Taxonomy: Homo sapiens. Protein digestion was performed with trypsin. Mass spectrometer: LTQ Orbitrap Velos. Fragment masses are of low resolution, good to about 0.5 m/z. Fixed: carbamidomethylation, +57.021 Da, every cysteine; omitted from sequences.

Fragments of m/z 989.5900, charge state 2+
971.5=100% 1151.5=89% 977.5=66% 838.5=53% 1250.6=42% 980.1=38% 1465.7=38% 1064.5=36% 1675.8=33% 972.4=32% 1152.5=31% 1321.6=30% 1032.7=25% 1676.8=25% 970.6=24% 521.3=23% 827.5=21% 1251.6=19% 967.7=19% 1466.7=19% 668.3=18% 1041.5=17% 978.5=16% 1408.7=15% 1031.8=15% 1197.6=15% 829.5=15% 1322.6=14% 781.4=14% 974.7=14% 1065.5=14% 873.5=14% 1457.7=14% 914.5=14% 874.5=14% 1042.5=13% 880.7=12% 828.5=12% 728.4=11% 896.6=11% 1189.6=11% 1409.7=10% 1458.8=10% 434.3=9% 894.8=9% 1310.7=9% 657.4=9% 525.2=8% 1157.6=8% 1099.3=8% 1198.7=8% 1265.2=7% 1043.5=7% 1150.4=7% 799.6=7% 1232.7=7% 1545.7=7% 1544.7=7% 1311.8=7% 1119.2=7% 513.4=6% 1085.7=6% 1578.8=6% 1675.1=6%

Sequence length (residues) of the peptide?
It has 20 residues.

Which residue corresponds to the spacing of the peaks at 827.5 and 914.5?
The gap is 87.0, which matches serine (S), residue mass 87.0.

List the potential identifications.
K[Label:2H(4)]GLPLGSAVSSPVLFSPVGR[Label:13C(6)] [99%]

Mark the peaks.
{"1151.5": "y11", "977.5": "y9", "838.5": "y17(2+)", "1250.6": "y12", "980.1": "prec-18(2+)", "1465.7": "y15", "1064.5": "y10", "1675.8": "y17", "1152.5": "y11 13C", "1321.6": "y13", "1676.8": "y17 13C", "521.3": "y5", "827.5": "b9", "1251.6": "y12 13C", "1466.7": "y15 13C", "668.3": "y6", "978.5": "y9 13C", "1408.7": "y14", "1197.6": "b13", "829.5": "y17-18(2+)", "1322.6": "y13 13C", "781.4": "y7", "1065.5": "y10 13C", "1457.7": "b15", "914.5": "b10", "880.7": "y8", "828.5": "b9 13C", "728.4": "b8", "896.6": "b10-18", "1409.7": "y14 13C", "1458.8": "b15 13C", "434.3": "y4", "1310.7": "b14", "657.4": "b7", "1198.7": "b13 13C", "799.6": "a9", "1232.7": "y12-18", "1545.7": "b16 13C", "1544.7": "b16", "1311.8": "b14 13C", "513.4": "b5", "1578.8": "y16"}

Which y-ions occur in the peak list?
y4, y5, y6, y7, y8, y9, y10, y11, y12, y13, y14, y15, y16 and y17.

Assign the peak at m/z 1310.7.
m/z 1310.7 is assigned as b14, that is, the first 14 residues (KGLPLGSAVSSPVL), charge 1+.

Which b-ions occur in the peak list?
b5, b7, b8, b9, b10, b13, b14, b15 and b16.

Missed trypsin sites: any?
None.